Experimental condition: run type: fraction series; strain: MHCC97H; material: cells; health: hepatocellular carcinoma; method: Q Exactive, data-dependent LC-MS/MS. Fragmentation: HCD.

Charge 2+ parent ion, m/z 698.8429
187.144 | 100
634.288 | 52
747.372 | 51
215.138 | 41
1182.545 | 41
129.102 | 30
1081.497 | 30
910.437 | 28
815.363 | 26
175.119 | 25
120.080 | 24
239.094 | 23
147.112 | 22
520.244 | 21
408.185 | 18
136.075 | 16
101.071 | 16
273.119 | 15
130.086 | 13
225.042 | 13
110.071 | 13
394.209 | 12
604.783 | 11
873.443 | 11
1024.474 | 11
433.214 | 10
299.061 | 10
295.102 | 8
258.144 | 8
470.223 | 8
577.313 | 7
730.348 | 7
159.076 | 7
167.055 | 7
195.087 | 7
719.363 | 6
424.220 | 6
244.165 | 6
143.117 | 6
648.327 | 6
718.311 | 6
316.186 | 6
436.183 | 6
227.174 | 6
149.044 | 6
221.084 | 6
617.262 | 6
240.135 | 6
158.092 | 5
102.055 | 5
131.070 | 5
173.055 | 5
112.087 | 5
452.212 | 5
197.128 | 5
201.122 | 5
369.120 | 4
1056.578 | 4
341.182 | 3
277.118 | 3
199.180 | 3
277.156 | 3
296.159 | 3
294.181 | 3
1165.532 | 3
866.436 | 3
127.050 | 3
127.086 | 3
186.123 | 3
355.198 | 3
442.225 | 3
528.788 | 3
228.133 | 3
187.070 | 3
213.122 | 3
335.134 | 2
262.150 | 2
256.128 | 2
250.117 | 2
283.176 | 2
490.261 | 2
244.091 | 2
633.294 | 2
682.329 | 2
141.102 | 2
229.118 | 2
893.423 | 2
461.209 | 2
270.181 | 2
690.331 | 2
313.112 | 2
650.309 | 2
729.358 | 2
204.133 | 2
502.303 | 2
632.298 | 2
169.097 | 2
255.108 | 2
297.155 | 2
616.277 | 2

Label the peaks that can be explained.
175.119 is y1 +R, 262.150 is y2 +S, 433.214 is y4 +GN, 520.244 is y5 +S, 634.288 is y6 +N, 747.372 is y7 +L, 910.437 is y8 +Y, 1024.474 is y9 +N, 1081.497 is y10 +G, 1182.545 is y11 +T, 215.138 is b2 +TL, 316.186 is b3 +T, 650.309 is b6 +GNY, 158.092 is y1-NH3, 616.277 is y6-H2O, 617.262 is y6-NH3, 729.358 is y7-H2O, 730.348 is y7-NH3, 197.128 is b2-H2O, 355.198 is b4-H2O, 470.223 is b5-NH3, 632.298 is b6-H2O, 187.144 is a2, 690.331 is precursor-NH3^2, 159.076 is int TG, 228.133 is int LN, 255.108 is int TGN-H2O, 273.119 is int TGN, 335.134 is int GNY, 436.183 is int TGNY, 112.087 is imm. R-NH3, 136.075 is imm. Y

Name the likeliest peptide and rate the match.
{"TLTGNYLNSGNSR": "high"}

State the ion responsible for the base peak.
It is a2 at m/z 187.144: the first 2 residues (TL), charge 1+, minus CO.

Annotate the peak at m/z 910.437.
That peak, m/z 910.437, is y8: the last 8 residues (YLNSGNSR), charge 1+.

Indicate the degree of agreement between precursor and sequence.
Taking 698.8444 as the calculated m/z, the error equals -2.2 ppm.